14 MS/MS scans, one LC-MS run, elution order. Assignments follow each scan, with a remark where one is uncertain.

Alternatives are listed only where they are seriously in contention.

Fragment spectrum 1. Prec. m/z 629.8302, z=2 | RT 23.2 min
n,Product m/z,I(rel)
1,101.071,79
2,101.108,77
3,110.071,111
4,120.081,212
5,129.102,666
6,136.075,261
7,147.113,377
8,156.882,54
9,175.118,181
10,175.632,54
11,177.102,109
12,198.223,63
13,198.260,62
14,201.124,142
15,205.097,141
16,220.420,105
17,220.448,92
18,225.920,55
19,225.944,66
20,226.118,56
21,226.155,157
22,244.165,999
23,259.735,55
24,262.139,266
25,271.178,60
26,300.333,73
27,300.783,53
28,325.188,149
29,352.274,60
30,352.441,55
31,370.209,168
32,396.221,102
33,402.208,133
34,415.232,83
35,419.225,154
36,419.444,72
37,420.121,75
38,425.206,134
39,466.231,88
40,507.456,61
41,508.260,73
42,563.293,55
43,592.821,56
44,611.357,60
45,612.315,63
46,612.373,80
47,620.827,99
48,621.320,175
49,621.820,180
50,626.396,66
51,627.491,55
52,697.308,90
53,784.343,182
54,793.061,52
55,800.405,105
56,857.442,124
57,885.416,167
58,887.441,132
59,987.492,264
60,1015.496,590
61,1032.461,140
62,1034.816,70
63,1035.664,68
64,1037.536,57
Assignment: SGTRPGPFSQPK 0.90
Peaks accounted for: 101.071 -> imm Q, 101.108 -> imm K, 120.081 -> imm F, 129.102 -> y1-H2O, 147.113 -> y1, 226.155 -> y2-H2O, 244.165 -> y2, 402.208 -> b4, 508.260 -> b10^2+, 620.827 -> prec-H2O^2+, 621.320 -> prec-NH3^2+, 621.820 -> prec-NH3^2+ iso1, 800.405 -> b8, 857.442 -> y8, 887.441 -> b9, 1015.496 -> b10

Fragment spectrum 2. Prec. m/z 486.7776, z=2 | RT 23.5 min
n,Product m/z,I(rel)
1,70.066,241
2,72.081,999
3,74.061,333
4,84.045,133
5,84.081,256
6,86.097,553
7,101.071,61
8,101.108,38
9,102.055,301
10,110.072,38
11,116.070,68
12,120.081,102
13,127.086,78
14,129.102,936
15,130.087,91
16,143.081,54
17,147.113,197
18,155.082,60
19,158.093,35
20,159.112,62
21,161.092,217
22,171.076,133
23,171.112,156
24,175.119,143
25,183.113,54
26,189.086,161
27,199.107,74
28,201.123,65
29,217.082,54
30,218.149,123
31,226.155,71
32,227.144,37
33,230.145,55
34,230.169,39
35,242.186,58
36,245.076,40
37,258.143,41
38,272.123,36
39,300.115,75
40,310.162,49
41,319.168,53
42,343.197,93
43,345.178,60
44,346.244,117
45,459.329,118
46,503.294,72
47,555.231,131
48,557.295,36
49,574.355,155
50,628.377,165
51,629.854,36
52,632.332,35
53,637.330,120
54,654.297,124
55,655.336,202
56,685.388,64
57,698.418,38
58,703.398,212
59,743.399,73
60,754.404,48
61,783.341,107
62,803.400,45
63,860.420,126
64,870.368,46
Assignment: TKDPTAALR 0.85; something unlisted 0.15
Peaks accounted for: 70.066 -> imm P, 74.061 -> a1, 84.081 -> imm K-NH3, 86.097 -> imm L/I, 101.108 -> imm K, 158.093 -> y1-NH3, 175.119 -> y1, 230.145 -> b2, 345.178 -> b3, 628.377 -> y6, 743.399 -> y7
Likely also present: TPKGPSSVEDIKAK (3+, m/z 486.27): 147.113 -> y1, 199.107 -> b2, 218.149 -> y2, 346.244 -> y3, 459.329 -> y4, 574.355 -> y5, 655.336 -> b7, 703.398 -> y6, 754.404 -> b8

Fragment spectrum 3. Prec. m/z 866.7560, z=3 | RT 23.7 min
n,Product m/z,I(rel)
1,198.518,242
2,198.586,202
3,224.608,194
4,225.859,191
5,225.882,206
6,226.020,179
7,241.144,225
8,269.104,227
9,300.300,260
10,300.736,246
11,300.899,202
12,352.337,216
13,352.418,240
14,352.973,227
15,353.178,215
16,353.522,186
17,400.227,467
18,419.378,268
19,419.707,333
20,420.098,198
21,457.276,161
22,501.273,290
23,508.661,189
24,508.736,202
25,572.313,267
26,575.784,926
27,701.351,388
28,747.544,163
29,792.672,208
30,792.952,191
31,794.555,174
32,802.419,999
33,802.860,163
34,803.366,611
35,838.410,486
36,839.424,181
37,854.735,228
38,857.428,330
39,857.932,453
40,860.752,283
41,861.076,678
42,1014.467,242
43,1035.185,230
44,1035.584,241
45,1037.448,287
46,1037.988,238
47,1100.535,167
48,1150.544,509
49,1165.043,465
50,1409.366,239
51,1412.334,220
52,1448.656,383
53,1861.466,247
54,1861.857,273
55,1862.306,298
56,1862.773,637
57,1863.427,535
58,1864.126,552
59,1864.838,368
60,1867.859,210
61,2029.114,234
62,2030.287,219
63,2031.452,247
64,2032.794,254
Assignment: ALRVQQSSESSTSSPSQHEATPGAR 0.90
Peaks accounted for: 400.227 -> y4, 419.707 -> y8^2+, 501.273 -> y5, 572.313 -> y6, 575.784 -> y11^2+, 701.351 -> y7, 838.410 -> y8, 860.752 -> prec-H2O^3+, 861.076 -> prec-NH3^3+, 1150.544 -> y11

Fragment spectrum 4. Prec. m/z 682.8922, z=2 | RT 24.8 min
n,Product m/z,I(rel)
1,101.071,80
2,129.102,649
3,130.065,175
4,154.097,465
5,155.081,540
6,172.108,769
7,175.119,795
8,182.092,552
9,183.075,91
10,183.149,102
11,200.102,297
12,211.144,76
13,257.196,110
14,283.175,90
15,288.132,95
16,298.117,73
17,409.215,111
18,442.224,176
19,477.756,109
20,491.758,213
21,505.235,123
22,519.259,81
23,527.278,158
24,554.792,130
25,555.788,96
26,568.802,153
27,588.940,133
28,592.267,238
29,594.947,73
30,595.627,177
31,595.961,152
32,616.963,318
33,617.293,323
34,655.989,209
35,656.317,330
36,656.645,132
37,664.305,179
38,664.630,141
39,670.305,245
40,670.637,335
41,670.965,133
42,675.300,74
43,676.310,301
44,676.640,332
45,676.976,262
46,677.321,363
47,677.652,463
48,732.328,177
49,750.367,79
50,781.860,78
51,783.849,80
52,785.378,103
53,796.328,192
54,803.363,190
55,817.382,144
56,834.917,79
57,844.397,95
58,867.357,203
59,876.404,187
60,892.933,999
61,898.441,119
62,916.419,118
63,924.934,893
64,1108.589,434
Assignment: KKPLFITTDSSK 0.60; something unlisted 0.40
Peaks accounted for: 129.102 -> y1-H2O, 257.196 -> b2, 554.792 -> y10^2+, 898.441 -> y8, 1108.589 -> y10

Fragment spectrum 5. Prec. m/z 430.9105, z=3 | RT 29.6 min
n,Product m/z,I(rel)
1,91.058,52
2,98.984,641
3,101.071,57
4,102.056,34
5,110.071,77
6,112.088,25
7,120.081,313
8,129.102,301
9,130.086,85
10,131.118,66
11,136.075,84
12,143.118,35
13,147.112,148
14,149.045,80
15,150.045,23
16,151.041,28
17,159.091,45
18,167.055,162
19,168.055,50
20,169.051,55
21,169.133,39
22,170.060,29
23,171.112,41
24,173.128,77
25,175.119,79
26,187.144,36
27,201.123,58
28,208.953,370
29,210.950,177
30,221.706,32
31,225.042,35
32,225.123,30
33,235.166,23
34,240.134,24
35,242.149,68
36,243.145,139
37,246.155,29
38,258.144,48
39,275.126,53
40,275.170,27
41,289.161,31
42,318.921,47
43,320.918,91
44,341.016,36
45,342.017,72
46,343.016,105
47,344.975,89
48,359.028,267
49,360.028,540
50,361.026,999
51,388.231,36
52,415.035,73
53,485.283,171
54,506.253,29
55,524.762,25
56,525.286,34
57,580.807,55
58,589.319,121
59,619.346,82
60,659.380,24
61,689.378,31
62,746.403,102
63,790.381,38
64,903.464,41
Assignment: LQRVQYDLQK 0.90
Peaks accounted for: 101.071 -> imm Q, 112.088 -> imm R-NH3, 129.102 -> y1-H2O, 130.086 -> y1-NH3, 136.075 -> imm Y, 147.112 -> y1, 225.123 -> b2-NH3, 242.149 -> b2, 258.144 -> y2-NH3, 275.170 -> y2, 525.286 -> y8^2+, 580.807 -> y9-NH3^2+, 589.319 -> y9^2+, 903.464 -> b7

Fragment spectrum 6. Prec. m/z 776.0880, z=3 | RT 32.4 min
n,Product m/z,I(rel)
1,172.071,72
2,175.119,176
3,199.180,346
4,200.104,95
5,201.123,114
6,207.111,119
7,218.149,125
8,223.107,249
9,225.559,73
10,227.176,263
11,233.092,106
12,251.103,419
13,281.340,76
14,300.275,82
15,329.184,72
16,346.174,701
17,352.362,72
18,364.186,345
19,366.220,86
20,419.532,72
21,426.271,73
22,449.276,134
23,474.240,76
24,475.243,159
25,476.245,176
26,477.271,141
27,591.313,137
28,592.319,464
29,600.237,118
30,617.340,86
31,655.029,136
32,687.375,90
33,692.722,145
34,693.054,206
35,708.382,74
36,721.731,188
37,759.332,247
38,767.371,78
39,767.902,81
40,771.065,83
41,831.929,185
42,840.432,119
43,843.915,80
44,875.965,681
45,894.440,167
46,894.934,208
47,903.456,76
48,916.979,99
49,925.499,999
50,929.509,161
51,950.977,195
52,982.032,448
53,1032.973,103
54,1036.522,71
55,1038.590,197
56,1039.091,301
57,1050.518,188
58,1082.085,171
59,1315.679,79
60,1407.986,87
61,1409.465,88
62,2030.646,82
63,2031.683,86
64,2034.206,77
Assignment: YSLIVAQHVEKEGGKNNIQAK 0.99
Peaks accounted for: 199.180 -> LI-CO internal, 200.104 -> AQ internal, 201.123 -> y2-NH3, 218.149 -> y2, 223.107 -> a2, 227.176 -> LI internal, 233.092 -> b2-H2O, 251.103 -> b2, 329.184 -> y3-NH3, 346.174 -> b3-H2O, 364.186 -> b3, 449.276 -> a4, 477.271 -> b4, 655.029 -> y18^3+, 687.375 -> y6, 692.722 -> y19^3+, 693.054 -> y19^3+ iso1, 721.731 -> y20^3+, 767.902 -> y14-NH3^2+, 831.929 -> y15-NH3^2+, 840.432 -> y15^2+, 875.965 -> y16^2+, 916.979 -> y17-NH3^2+, 925.499 -> y17^2+, 929.509 -> y9, 982.032 -> y18^2+, 1038.590 -> y19^2+, 1039.091 -> y19^2+ iso1, 1082.085 -> y20^2+, 1315.679 -> y12

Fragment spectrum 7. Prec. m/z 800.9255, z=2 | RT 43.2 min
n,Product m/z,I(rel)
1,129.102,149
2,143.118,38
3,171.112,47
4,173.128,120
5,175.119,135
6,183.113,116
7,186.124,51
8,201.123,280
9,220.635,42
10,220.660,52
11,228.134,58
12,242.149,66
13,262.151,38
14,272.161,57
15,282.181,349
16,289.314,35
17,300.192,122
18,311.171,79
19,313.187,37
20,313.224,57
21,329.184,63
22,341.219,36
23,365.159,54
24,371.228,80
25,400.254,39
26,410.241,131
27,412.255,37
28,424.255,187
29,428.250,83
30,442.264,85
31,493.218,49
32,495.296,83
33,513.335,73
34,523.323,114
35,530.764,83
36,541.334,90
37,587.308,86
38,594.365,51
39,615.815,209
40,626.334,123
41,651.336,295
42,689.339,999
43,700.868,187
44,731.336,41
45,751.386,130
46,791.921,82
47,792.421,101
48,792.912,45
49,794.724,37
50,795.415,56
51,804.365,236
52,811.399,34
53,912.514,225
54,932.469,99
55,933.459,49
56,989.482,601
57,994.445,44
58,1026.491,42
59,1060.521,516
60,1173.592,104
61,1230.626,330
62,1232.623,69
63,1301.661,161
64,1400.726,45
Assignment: VTVAGLAGKDPVQCSR 0.99
Peaks accounted for: 143.118 -> VA-CO internal, 171.112 -> VA internal, 173.128 -> a2, 175.119 -> y1, 183.113 -> b2-H2O, 186.124 -> GK internal, 201.123 -> b2, 228.134 -> VQ internal, 242.149 -> AGL internal, 262.151 -> y2, 272.161 -> TVA internal, 282.181 -> b3-H2O, 300.192 -> b3, 313.187 -> AGLA internal, 329.184 -> TVAG internal, 341.219 -> VAGL internal, 365.159 -> y3, 371.228 -> b4, 400.254 -> a5, 410.241 -> b5-H2O, 428.250 -> b5, 493.218 -> y4, 513.335 -> a6, 523.323 -> b6-H2O, 530.764 -> y10^2+, 541.334 -> b6, 587.308 -> y11^2+, 594.365 -> b7-H2O, 615.815 -> y12^2+, 651.336 -> y13^2+, 689.339 -> y6, 700.868 -> y14^2+, 751.386 -> y15^2+, 791.921 -> prec-H2O^2+, 792.421 -> prec-H2O^2+ iso1, 804.365 -> y7, 912.514 -> b10, 932.469 -> y8, 989.482 -> y9, 1060.521 -> y10, 1230.626 -> y12, 1301.661 -> y13, 1400.726 -> y14

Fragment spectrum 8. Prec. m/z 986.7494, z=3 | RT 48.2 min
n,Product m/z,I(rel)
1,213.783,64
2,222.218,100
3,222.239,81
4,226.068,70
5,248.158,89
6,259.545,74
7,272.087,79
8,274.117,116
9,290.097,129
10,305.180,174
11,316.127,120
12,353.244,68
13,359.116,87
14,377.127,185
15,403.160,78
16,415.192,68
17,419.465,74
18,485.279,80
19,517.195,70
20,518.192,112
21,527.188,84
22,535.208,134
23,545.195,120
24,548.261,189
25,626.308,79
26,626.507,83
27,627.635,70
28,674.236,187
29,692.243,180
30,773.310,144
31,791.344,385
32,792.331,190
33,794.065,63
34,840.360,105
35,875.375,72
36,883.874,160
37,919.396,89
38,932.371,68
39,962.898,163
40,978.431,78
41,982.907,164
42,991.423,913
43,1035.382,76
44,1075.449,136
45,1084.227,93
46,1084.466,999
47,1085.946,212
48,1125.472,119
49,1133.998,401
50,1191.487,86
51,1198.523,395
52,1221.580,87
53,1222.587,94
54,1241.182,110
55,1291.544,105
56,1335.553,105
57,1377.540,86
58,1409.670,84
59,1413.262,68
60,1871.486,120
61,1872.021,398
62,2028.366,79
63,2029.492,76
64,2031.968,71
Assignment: SSDSWEVWGSASTNRNSNSDGGEGGEGTK 0.90
Peaks accounted for: 248.158 -> y2, 272.087 -> b3-H2O, 274.117 -> SW internal, 290.097 -> b3, 305.180 -> y3, 316.127 -> WE internal, 359.116 -> b4-H2O, 377.127 -> b4, 403.160 -> SWE internal, 415.192 -> WEV internal, 545.195 -> b5-H2O, 548.261 -> y6, 674.236 -> b6-H2O, 692.243 -> b6, 773.310 -> b7-H2O, 791.344 -> y9, 840.360 -> y17^2+, 875.375 -> y18-NH3^2+, 883.874 -> y18^2+, 919.396 -> y19^2+, 962.898 -> y20^2+, 982.907 -> y21-NH3^2+, 991.423 -> y21^2+, 1075.449 -> b20-H2O^2+, 1084.466 -> b20^2+, 1125.472 -> y23-NH3^2+, 1133.998 -> y23^2+, 1198.523 -> y24^2+, 1291.544 -> y25^2+

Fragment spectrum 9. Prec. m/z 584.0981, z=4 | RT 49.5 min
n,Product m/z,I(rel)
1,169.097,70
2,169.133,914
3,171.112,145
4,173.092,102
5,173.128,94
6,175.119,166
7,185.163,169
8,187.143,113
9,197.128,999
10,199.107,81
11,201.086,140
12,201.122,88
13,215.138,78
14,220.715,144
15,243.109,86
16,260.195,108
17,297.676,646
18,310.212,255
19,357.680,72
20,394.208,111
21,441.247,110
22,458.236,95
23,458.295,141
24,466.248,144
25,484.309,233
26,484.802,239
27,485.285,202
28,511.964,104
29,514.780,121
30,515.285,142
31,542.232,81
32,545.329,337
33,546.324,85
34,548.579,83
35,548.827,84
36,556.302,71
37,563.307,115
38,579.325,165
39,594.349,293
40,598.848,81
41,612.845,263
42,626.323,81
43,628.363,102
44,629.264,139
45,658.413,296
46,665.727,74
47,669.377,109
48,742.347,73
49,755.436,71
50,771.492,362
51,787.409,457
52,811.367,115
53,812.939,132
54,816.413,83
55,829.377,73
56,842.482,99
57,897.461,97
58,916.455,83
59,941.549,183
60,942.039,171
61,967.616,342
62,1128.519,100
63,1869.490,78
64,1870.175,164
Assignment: AAPVLPTTHNHKVPVLISPTLK 0.90
Peaks accounted for: 260.195 -> y2, 458.295 -> y4, 484.309 -> y9^2+, 545.329 -> y5, 548.579 -> y20^4+, 548.827 -> y20^4+ iso1, 658.413 -> y6, 665.727 -> y18^3+, 771.492 -> y7, 941.549 -> y17^2+, 967.616 -> y9

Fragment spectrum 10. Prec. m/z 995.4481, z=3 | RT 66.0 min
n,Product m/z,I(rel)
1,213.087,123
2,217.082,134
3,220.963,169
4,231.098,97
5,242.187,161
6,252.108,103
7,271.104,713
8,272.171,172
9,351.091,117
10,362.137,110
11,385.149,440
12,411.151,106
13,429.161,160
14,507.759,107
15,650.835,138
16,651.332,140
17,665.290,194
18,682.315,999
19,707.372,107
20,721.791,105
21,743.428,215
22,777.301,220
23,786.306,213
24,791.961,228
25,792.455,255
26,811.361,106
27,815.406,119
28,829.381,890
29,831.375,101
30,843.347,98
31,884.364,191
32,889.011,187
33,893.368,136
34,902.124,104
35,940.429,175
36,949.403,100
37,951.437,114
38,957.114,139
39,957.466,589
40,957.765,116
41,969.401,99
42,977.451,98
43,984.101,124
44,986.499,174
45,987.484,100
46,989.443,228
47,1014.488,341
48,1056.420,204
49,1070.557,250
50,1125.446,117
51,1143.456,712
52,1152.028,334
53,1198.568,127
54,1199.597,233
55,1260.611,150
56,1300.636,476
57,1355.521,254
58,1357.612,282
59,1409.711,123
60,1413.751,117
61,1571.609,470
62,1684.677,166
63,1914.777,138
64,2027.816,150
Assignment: DTYSDRSGSSSPDSEITELKFPSINHD 0.99
Peaks accounted for: 213.087 -> PD internal, 217.082 -> b2, 231.098 -> TE internal, 242.187 -> LK internal, 252.108 -> NH internal, 271.104 -> y2, 362.137 -> b3-H2O, 385.149 -> y3, 429.161 -> PDSE internal, 650.835 -> y11^2+, 651.332 -> y11^2+ iso1, 665.290 -> y6-NH3, 682.315 -> y6, 707.372 -> y12^2+, 721.791 -> b14^2+, 777.301 -> b15-H2O^2+, 786.306 -> b15^2+, 811.361 -> y7-H2O, 815.406 -> y14^2+, 829.381 -> y7, 884.364 -> b17-H2O^2+, 893.368 -> b17^2+, 957.466 -> y8, 969.401 -> b9, 989.443 -> prec-H2O^3+, 1056.420 -> b10, 1070.557 -> y9, 1125.446 -> b11-H2O, 1143.456 -> b11, 1152.028 -> b21^2+, 1199.597 -> y10, 1300.636 -> y11, 1355.521 -> b13, 1357.612 -> b25^2+, 1413.751 -> y12, 1571.609 -> b15, 1684.677 -> b16, 1914.777 -> b18

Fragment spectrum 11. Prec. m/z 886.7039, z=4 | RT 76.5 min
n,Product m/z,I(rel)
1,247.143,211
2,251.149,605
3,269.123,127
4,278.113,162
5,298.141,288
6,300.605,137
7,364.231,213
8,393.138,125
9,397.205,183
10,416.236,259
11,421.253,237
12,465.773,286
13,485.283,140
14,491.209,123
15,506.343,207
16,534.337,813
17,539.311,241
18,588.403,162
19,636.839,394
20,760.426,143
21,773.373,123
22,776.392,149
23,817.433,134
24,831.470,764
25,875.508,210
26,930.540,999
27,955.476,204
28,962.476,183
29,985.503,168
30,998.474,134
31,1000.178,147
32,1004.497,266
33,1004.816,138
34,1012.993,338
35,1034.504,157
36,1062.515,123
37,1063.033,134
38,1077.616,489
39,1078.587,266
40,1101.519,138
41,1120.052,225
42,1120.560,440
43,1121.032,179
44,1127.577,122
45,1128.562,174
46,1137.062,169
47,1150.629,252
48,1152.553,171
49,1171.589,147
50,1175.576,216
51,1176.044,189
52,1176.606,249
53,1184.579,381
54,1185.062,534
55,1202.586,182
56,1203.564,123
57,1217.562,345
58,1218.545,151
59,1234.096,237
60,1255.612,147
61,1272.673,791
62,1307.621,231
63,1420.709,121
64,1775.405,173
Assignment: LHLGIPEAVFVEDVDSFM[Oxidation]KQPGNETADTVLKK 0.99
Peaks accounted for: 247.143 -> VF internal, 251.149 -> b2, 269.123 -> PGN internal, 364.231 -> b3, 397.205 -> GIPE internal, 416.236 -> b8^2+, 421.253 -> b4, 465.773 -> b9^2+, 491.209 -> FVED internal, 506.343 -> a5, 534.337 -> b5, 539.311 -> b10^2+, 588.403 -> y5, 636.839 -> y12^2+, 760.426 -> b7, 831.470 -> b8, 875.508 -> y8, 930.540 -> b9, 955.476 -> y17^2+, 1004.497 -> y18-NH3^2+, 1012.993 -> y18^2+, 1062.515 -> y19^2+, 1077.616 -> b10, 1120.052 -> y20^2+, 1120.560 -> y20^2+ iso1, 1127.577 -> b20-H2O^2+, 1175.576 -> y21-H2O^2+, 1176.044 -> y21-NH3^2+, 1184.579 -> y21^2+, 1234.096 -> y22^2+, 1272.673 -> y12, 1307.621 -> y23^2+

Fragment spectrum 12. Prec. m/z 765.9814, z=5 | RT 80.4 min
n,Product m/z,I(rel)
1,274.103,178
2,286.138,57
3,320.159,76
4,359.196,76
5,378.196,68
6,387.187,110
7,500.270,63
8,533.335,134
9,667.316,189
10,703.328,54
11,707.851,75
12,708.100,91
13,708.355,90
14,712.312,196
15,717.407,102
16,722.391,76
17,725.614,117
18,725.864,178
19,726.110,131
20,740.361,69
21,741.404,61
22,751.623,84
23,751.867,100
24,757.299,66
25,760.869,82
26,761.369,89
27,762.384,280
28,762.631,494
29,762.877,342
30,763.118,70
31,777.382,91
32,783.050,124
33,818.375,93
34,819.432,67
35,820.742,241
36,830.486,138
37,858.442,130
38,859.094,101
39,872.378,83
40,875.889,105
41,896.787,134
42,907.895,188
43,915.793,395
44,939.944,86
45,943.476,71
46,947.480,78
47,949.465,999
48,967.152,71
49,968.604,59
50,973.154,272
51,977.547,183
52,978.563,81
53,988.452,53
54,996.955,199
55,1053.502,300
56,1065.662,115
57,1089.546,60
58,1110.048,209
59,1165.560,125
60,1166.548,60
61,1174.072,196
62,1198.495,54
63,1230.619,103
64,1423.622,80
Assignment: LRYVANLFPYKGYIWNYGAIPQTWEDPGHNDK 0.60; something unlisted 0.40
Peaks accounted for: 667.316 -> y6, 712.312 -> y12^2+, 717.407 -> b6, 762.384 -> prec-H2O^5+, 830.486 -> b7, 977.547 -> b8, 1198.495 -> y10, 1423.622 -> y12

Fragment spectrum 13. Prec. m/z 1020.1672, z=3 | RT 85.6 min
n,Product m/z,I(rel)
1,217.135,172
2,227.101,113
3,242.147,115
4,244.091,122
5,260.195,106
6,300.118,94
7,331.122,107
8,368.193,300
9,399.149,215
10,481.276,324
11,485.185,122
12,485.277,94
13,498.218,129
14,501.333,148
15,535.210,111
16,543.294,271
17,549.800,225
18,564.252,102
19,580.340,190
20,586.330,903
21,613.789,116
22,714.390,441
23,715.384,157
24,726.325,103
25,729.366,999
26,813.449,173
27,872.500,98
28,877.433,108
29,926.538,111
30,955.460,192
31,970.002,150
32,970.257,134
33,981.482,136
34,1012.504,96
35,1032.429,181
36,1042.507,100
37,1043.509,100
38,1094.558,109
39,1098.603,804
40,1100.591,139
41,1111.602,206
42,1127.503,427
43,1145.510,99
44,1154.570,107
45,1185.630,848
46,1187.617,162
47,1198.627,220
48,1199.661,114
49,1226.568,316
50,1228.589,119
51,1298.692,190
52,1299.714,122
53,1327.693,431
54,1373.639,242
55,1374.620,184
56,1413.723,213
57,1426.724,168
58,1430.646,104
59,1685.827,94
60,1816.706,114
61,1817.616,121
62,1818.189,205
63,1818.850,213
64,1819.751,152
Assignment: SAREVWPEGDVFGSQDISPEEEIQLLK 0.99
Peaks accounted for: 227.101 -> PE internal, 242.147 -> IQ internal, 244.091 -> QD internal, 260.195 -> y2, 331.122 -> SQD internal, 399.149 -> PEGD internal, 485.185 -> PEEE internal, 498.218 -> PEGDV internal, 501.333 -> y4, 543.294 -> b5, 549.800 -> y9^2+, 564.252 -> b10^2+, 613.789 -> b11^2+, 726.325 -> PEEEIQ internal, 729.366 -> b6, 872.500 -> y7, 955.460 -> b8, 1012.504 -> b9, 1043.509 -> y19-H2O^2+, 1098.603 -> y9, 1127.503 -> b10, 1185.630 -> y10, 1226.568 -> b11, 1298.692 -> y11, 1373.639 -> b12, 1413.723 -> y12, 1430.646 -> b13, 1685.827 -> y15

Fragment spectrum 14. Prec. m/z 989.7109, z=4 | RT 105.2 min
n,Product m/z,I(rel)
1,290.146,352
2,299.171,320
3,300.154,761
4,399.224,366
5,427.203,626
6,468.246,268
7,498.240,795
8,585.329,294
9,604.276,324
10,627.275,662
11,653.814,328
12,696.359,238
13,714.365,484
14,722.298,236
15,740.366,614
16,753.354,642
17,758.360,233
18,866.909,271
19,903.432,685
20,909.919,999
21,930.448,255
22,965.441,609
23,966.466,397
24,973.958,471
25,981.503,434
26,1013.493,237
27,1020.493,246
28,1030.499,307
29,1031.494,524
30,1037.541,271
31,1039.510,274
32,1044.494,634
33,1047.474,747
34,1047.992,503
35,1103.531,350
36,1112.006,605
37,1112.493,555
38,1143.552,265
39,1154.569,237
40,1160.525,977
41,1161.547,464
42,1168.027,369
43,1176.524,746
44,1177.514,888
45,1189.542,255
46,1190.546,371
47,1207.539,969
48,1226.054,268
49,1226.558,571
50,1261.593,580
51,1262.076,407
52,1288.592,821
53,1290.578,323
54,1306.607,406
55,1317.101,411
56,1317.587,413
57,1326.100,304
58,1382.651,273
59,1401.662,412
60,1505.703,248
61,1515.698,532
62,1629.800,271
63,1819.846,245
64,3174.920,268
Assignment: LGEVSVESENYVQAVEEFQSCLNLQEQYLEAHDR 0.99
Peaks accounted for: 290.146 -> y2, 299.171 -> VQA internal, 300.154 -> b3, 399.224 -> b4, 427.203 -> y3, 468.246 -> b5-H2O, 498.240 -> y4, 585.329 -> b6, 627.275 -> y5, 696.359 -> b7-H2O, 714.365 -> b7, 740.366 -> y6, 758.360 -> y12^2+, 903.432 -> y7, 909.919 -> y15^2+, 930.448 -> b9, 965.441 -> y16-NH3^2+, 973.958 -> y16^2+, 1013.493 -> y8-H2O, 1031.494 -> y8, 1044.494 -> b10, 1047.474 -> y17^2+, 1112.006 -> y18^2+, 1160.525 -> y9, 1168.027 -> y19-NH3^2+, 1176.524 -> y19^2+, 1189.542 -> b11-H2O, 1190.546 -> b11-H2O iso1, 1207.539 -> b11, 1226.054 -> y20^2+, 1226.558 -> y20^2+ iso1, 1261.593 -> y21^2+, 1288.592 -> y10, 1306.607 -> b12, 1317.101 -> y22-NH3^2+, 1401.662 -> y11, 1505.703 -> b14, 1515.698 -> y12, 1819.846 -> y31-H2O^2+

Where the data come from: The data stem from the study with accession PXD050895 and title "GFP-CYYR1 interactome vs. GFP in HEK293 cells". The sample was obtained from Homo sapiens. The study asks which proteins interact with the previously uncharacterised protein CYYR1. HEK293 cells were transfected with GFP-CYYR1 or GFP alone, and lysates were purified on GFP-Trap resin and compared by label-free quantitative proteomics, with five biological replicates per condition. Sample conditions: strain: HEK293; material: cell lysate; extract: GFP-Trap affinity pull-down. Digested with trypsin. Instrument: Q Exactive HF-X; fragmentation: HCD.